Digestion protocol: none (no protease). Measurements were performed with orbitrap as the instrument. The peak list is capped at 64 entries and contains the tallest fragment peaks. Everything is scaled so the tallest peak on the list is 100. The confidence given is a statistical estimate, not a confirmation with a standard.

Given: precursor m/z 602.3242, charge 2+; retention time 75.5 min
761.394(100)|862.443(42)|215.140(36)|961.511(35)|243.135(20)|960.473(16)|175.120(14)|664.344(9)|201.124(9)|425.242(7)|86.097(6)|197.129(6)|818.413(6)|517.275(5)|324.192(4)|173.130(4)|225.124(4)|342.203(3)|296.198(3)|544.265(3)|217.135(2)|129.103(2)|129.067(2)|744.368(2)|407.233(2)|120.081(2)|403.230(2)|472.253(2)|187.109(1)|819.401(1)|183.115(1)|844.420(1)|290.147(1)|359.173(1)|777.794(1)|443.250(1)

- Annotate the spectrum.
  Imm-L/I at 86.097, Imm-F at 120.081, VT-CO internal at 173.130, y1 at 175.120, VT-H2O internal at 183.115, VT internal at 201.124, a2 at 215.140, b2-H2O at 225.124, b2 at 243.135, y2 at 290.147, b3-H2O at 324.192, b3 at 342.203, PFN internal at 359.173, y3 at 403.230, b4-H2O at 425.242, b4 at 443.250, y8-H2O++ at 472.253, y4 at 517.275, y5 at 664.344, y6-NH3 at 744.368, y6 at 761.394, y7 at 862.443, y8 at 961.511

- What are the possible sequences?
  EIVTPFNIDR (firm)

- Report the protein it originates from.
  DNA-directed RNA polymerase II subunit RPB1 (POLR2A, P24928), residues 392 to 401.